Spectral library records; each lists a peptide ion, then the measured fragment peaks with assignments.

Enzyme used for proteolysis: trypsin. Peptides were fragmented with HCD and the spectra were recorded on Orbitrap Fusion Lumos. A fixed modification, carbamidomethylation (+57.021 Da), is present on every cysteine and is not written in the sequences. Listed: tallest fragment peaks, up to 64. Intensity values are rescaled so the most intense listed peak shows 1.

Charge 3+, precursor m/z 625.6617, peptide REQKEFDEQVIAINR
mass: 120.081 | rel_int: 0.17 | assignment: immonium F
mass: 129.103 | rel_int: 0.15
mass: 136.076 | rel_int: 0.14
mass: 147.113 | rel_int: 0.11
mass: 159.092 | rel_int: 0.15
mass: 173.129 | rel_int: 0.06
mass: 175.120 | rel_int: 0.12 | assignment: y1
mass: 185.165 | rel_int: 0.07
mass: 187.145 | rel_int: 0.68
mass: 215.140 | rel_int: 0.16
mass: 217.138 | rel_int: 0.45
mass: 244.094 | rel_int: 0.06
mass: 245.133 | rel_int: 0.14
mass: 289.163 | rel_int: 0.07 | assignment: y2
mass: 373.192 | rel_int: 0.07
mass: 402.248 | rel_int: 0.18 | assignment: y3
mass: 409.713 | rel_int: 0.07 | assignment: b6++
mass: 414.211 | rel_int: 0.12 | assignment: b3
mass: 463.253 | rel_int: 0.18
mass: 467.226 | rel_int: 0.22 | assignment: b7++
mass: 473.285 | rel_int: 0.57 | assignment: y4
mass: 488.219 | rel_int: 0.08
mass: 493.271 | rel_int: 0.15
mass: 502.277 | rel_int: 0.08
mass: 531.749 | rel_int: 0.07 | assignment: b8++
mass: 540.262 | rel_int: 0.15
mass: 542.306 | rel_int: 0.06 | assignment: b4
mass: 562.322 | rel_int: 0.19
mass: 563.263 | rel_int: 0.10
mass: 586.369 | rel_int: 1.00 | assignment: y5
mass: 586.773 | rel_int: 0.06 | assignment: b9-H2O++
mass: 587.271 | rel_int: 0.13
mass: 595.778 | rel_int: 0.20 | assignment: b9++
mass: 617.312 | rel_int: 0.07
mass: 618.869 | rel_int: 0.07
mass: 619.661 | rel_int: 0.08 | assignment: precursor-H2O+++
mass: 619.991 | rel_int: 0.29 | assignment: precursor-NH3+++
mass: 623.310 | rel_int: 0.10
mass: 627.379 | rel_int: 0.82
mass: 631.314 | rel_int: 0.17
mass: 636.803 | rel_int: 0.09 | assignment: b10-NH3++
mass: 645.312 | rel_int: 0.22 | assignment: b10++
mass: 661.390 | rel_int: 0.29
mass: 666.312 | rel_int: 0.09
mass: 671.350 | rel_int: 0.09 | assignment: b5
mass: 676.348 | rel_int: 0.08
mass: 681.324 | rel_int: 0.11
mass: 685.438 | rel_int: 0.47 | assignment: y6
mass: 737.353 | rel_int: 0.11
mass: 760.458 | rel_int: 0.11
mass: 777.395 | rel_int: 0.35
mass: 808.386 | rel_int: 0.07
mass: 813.497 | rel_int: 0.17 | assignment: y7
mass: 844.386 | rel_int: 0.16
mass: 875.486 | rel_int: 0.29
mass: 880.473 | rel_int: 0.12
mass: 923.413 | rel_int: 0.08
mass: 933.444 | rel_int: 0.09 | assignment: b7
mass: 942.539 | rel_int: 0.10 | assignment: y8
mass: 986.520 | rel_int: 0.08
mass: 1003.544 | rel_int: 0.26
mass: 1038.440 | rel_int: 0.52
mass: 1062.490 | rel_int: 0.08 | assignment: b8
mass: 1134.560 | rel_int: 0.07
Conf.: 99%

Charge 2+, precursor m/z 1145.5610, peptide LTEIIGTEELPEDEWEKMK
mass: 110.072 | rel_int: 0.09
mass: 120.081 | rel_int: 0.21
mass: 129.103 | rel_int: 0.42 | assignment: y1-H2O
mass: 136.076 | rel_int: 0.32
mass: 147.113 | rel_int: 0.17 | assignment: y1
mass: 169.134 | rel_int: 0.10
mass: 173.448 | rel_int: 0.39
mass: 173.457 | rel_int: 0.22
mass: 175.119 | rel_int: 0.35
mass: 187.145 | rel_int: 0.15 | assignment: a2
mass: 197.129 | rel_int: 0.29 | assignment: b2-H2O
mass: 200.140 | rel_int: 0.09
mass: 201.124 | rel_int: 0.10
mass: 215.140 | rel_int: 0.26 | assignment: b2
mass: 216.098 | rel_int: 0.09
mass: 228.135 | rel_int: 0.15
mass: 231.097 | rel_int: 0.12 | assignment: int TE
mass: 243.134 | rel_int: 0.09 | assignment: int EI
mass: 278.154 | rel_int: 0.11 | assignment: y2
mass: 298.177 | rel_int: 0.10
mass: 300.155 | rel_int: 0.08
mass: 311.137 | rel_int: 0.11
mass: 326.172 | rel_int: 0.73 | assignment: b3-H2O
mass: 344.182 | rel_int: 0.87 | assignment: b3
mass: 406.250 | rel_int: 0.10 | assignment: y3
mass: 413.241 | rel_int: 0.08 | assignment: int EIIG
mass: 429.272 | rel_int: 0.35 | assignment: a4
mass: 439.258 | rel_int: 0.16 | assignment: b4-H2O
mass: 457.267 | rel_int: 0.78 | assignment: b4
mass: 488.248 | rel_int: 0.12
mass: 496.277 | rel_int: 0.08
mass: 512.237 | rel_int: 0.10
mass: 514.291 | rel_int: 0.09
mass: 530.246 | rel_int: 0.14
mass: 535.292 | rel_int: 0.12 | assignment: y4
mass: 542.355 | rel_int: 0.09 | assignment: a5
mass: 552.340 | rel_int: 0.10 | assignment: b5-H2O
mass: 570.353 | rel_int: 0.12 | assignment: b5
mass: 611.352 | rel_int: 0.15
mass: 643.336 | rel_int: 0.14
mass: 758.411 | rel_int: 0.09
mass: 850.412 | rel_int: 0.16 | assignment: y6
mass: 860.879 | rel_int: 0.10
mass: 873.479 | rel_int: 0.16
mass: 873.815 | rel_int: 0.17
mass: 914.389 | rel_int: 0.13
mass: 917.934 | rel_int: 0.09
mass: 965.446 | rel_int: 0.09 | assignment: y7
mass: 968.505 | rel_int: 0.12 | assignment: b9-H2O
mass: 973.981 | rel_int: 0.09 | assignment: y16++
mass: 1045.432 | rel_int: 0.09
mass: 1136.532 | rel_int: 0.09
mass: 1147.596 | rel_int: 0.18
mass: 1188.584 | rel_int: 0.11
mass: 1190.610 | rel_int: 0.09
mass: 1191.537 | rel_int: 1.00 | assignment: y9
mass: 1304.620 | rel_int: 0.19 | assignment: y10
mass: 1309.705 | rel_int: 0.09
mass: 1310.722 | rel_int: 0.11
mass: 1434.671 | rel_int: 0.16
mass: 1484.700 | rel_int: 0.10
mass: 1563.715 | rel_int: 0.12
mass: 1720.781 | rel_int: 0.23 | assignment: y14
mass: 1833.860 | rel_int: 0.09 | assignment: y15
Conf.: 99%